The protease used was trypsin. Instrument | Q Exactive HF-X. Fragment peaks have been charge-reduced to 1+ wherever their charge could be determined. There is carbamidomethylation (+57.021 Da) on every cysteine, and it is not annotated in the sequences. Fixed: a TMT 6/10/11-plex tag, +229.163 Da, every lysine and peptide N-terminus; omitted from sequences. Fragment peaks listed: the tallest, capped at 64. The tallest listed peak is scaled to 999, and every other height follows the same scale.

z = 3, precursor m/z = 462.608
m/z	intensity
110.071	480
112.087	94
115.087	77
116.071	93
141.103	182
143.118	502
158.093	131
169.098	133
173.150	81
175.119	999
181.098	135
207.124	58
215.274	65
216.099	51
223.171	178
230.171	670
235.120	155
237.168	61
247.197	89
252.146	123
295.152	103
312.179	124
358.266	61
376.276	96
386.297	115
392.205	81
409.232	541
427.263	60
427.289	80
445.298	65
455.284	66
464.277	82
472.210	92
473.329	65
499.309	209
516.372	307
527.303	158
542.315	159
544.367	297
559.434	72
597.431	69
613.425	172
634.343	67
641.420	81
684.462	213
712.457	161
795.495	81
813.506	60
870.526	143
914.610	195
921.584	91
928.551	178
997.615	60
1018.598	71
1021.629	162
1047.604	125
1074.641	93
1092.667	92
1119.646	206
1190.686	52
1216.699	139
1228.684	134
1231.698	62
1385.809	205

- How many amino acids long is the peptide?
  It has 7 residues.

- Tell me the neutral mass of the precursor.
  The m/z less the proton mass (1.00728), all multiplied by 3, is 1384.802 Da.

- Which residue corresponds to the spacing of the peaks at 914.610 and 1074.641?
  Observed 160.031, residue mass 160.031, matched to cysteine (C) with carbamidomethylation.

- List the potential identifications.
  1. KLVDCHR - strong, 90%

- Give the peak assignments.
  175.12: y1; 230.17: tag ion; 110.07: imm. H; 1385.81: precursor; 914.61: b4; 158.09: y1-17; 312.18: y2; 295.15: y2-17; 112.09: imm. R-17; 1074.64: b5; 472.21: y3; 559.43: a1

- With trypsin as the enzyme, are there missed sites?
  Yes: after K1 (1 in all).

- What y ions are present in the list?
  y1, y2 and y3.

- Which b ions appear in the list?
  b4 and b5.

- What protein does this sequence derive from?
  DNA repair protein RAD50 (RAD50, Q92878), residues 321 to 327.